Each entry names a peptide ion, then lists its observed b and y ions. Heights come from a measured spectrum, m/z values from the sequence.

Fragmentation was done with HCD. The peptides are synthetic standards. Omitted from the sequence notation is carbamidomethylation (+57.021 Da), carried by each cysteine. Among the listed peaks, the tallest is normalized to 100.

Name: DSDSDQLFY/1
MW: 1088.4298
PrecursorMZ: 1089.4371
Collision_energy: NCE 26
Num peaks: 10
203.066 7 b2
318.093 10 b3
329.150 4 y2
405.125 17 b4
442.234 2 y3
520.152 23 b5
570.292 6 y4
648.211 60 b6
761.295 100 b7
908.363 33 b8

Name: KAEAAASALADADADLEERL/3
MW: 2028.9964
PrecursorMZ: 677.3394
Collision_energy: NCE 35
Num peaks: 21
132.102 61 y1
200.139 11 b2
288.203 18 y2
329.182 16 b3
350.685 16 b8++
407.227 13 b9++
417.246 32 y3
471.256 13 b5
542.293 16 b6
546.288 45 y4
629.325 21 b7
659.372 47 y5
700.362 100 b8
774.399 55 y6
807.386 13 b17++
813.446 55 b9
845.436 42 y7
960.463 47 y8
1031.500 34 y9
1146.527 26 y10
1217.564 24 y11

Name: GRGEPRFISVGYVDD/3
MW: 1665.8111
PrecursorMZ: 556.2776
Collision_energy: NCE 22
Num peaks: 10
134.045 12 y1
249.072 42 y2
348.140 5 y3
457.254 2 b8++
500.770 2 b9++
550.304 8 b10++
578.815 20 b11++
660.346 68 b12++
709.881 100 b13++
767.394 26 b14++

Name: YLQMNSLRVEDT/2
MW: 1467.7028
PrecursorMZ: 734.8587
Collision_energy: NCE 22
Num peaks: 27
120.066 6 y1
235.092 31 y2
277.155 51 b2
364.135 18 y3
405.213 78 b3
463.203 18 y4
503.761 8 b8++
536.254 14 b4
553.295 12 b9++
596.785 100 y10++
617.816 61 b10++
619.305 41 y5
650.297 14 b5
653.327 16 y11++
675.330 94 b11++
732.389 22 y6
737.329 8 b6
819.421 37 y7
850.413 8 b7
933.464 63 y8
1006.514 33 b8
1064.504 94 y9
1105.582 31 b9
1192.563 67 y10
1234.625 27 b10
1305.647 4 y11
1349.652 4 b11

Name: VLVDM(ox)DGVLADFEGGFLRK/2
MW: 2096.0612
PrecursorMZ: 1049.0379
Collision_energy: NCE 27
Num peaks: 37
147.113 2 y1
213.160 45 b2
303.214 9 y2
312.228 8 b3
416.298 7 y3
427.255 11 b4
563.366 6 y4
574.291 5 b5
620.388 7 y5
626.838 2 y11++
677.409 37 y6
689.317 23 b6
704.883 12 y13++
746.339 23 b7
762.396 3 y14++
806.452 15 y7
835.914 36 y15++
845.407 22 b8
893.427 41 y16++
942.962 44 y17++
953.520 57 y8
958.491 12 b9
975.985 4 b18++
999.504 14 y18++
1029.529 5 b10
1068.547 54 y9
1139.584 84 y10
1144.555 9 b11
1252.668 100 y11
1291.624 3 b12
1351.737 15 y12
1408.758 54 y13
1420.667 3 b13
1523.785 23 y14
1670.821 7 y15
1785.848 8 y16
1884.916 4 y17

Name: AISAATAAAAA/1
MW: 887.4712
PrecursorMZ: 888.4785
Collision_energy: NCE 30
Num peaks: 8
185.128 20 b2
272.160 39 b3
343.198 37 b4
414.235 61 b5
515.282 49 b6
586.320 86 b7
657.357 100 b8
728.394 41 b9

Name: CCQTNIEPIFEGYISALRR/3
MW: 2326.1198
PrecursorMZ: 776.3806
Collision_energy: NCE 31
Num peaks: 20
175.119 15 y1
321.069 38 b2
449.127 18 b3
468.275 9 y8++
532.796 3 y9++
550.175 5 b4
602.373 3 y5
606.330 8 y10++
662.872 3 y11++
664.218 4 b5
711.399 100 y12++
775.920 72 y13++
832.462 48 y14++
889.483 58 y15++
935.542 7 y8
940.007 85 y16++
1004.037 47 y17++
1084.052 5 y18++
1211.653 4 y10
1421.790 4 y12

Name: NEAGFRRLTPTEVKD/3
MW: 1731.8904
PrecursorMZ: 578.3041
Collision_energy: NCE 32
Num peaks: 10
134.045 2 y1
244.093 2 b2
262.140 11 y2
361.208 4 y3
622.331 5 b11++
686.852 100 b12++
688.351 1 y6
736.386 40 b13++
745.410 5 y13++
800.434 3 b14++

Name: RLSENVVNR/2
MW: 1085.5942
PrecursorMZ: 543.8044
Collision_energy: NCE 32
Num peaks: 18
175.119 100 y1
270.192 7 b2
289.162 11 y2
300.659 4 b5++
350.193 6 b6++
357.224 4 b3
388.230 10 y3
399.727 2 b7++
486.267 28 b4
487.299 10 y4
600.310 50 b5
601.342 41 y5
699.378 74 b6
730.384 11 y6
798.447 54 b7
817.416 48 y7
912.490 60 b8
930.500 70 y8

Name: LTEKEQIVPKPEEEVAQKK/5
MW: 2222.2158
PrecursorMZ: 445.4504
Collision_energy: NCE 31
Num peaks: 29
147.113 28 y1
215.139 16 b2
237.655 8 y4++
275.208 19 y2
287.190 13 y5++
353.189 7 y9+++
365.193 8 b6++
403.266 11 y3
416.232 2 y7++
428.238 17 y11+++
461.261 4 y12+++
474.303 52 y4
529.280 69 y9++
573.372 19 y5
593.327 14 y10++
601.319 2 b5
627.354 17 y16+++
641.854 100 y11++
670.369 6 y17+++
691.388 16 y12++
702.414 8 y6
729.378 36 b6
747.930 3 y13++
831.457 8 y7
842.462 4 b7
876.481 2 y15++
960.500 4 y8
1057.552 53 y9
1282.700 2 y11

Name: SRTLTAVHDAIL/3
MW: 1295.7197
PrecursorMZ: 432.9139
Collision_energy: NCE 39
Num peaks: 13
132.102 53 y1
244.140 3 b2
315.682 1 b6++
345.188 4 b3
433.746 21 b8++
458.272 4 b4
491.259 76 b9++
526.778 5 b10++
559.320 6 b5
630.357 48 b6
729.425 100 b7
866.484 1 b8
981.511 2 b9

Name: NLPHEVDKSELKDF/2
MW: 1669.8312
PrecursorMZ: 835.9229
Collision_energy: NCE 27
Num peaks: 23
228.134 8 b2
325.187 2 b3
409.208 11 y3
462.246 5 b4
491.248 3 y8++
522.292 4 y4
591.289 6 b5
631.822 4 b11++
673.833 8 y11++
690.357 3 b6
695.870 23 b12++
722.359 100 y12++
753.383 20 b13++
778.901 4 y13++
805.384 5 b7
866.462 8 y7
981.489 3 y8
1080.557 4 y9
1149.553 4 b10
1209.600 4 y10
1262.638 5 b11
1346.659 4 y11
1443.711 7 y12

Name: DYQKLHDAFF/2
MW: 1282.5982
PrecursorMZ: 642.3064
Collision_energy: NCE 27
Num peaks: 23
166.086 47 y1
279.098 43 b2
313.155 81 y2
384.192 4 y3
393.201 9 b6++
407.156 28 b3
439.232 1 y7++
450.714 81 b7++
486.233 100 b8++
499.219 3 y4
503.261 13 y8++
535.251 7 b4
559.767 84 b9++
584.793 25 y9++
636.278 28 y5
648.335 24 b5
749.362 16 y6
785.394 27 b6
877.457 41 y7
900.421 23 b7
971.458 63 b8
1005.515 20 y8
1118.526 17 b9

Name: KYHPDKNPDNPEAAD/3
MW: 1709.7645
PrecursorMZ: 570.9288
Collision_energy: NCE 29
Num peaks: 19
134.045 64 y1
205.082 40 y2
276.119 6 y3
292.166 4 b2
429.224 27 b3
442.225 1 b7++
502.214 3 y5
548.265 4 b9++
605.286 17 b10++
641.304 9 b5
641.781 1 y12++
653.812 4 b11++
710.310 6 y13++
718.334 37 b12++
753.852 100 b13++
789.371 54 b14++
883.442 1 b7
1095.522 1 b9
1209.565 3 b10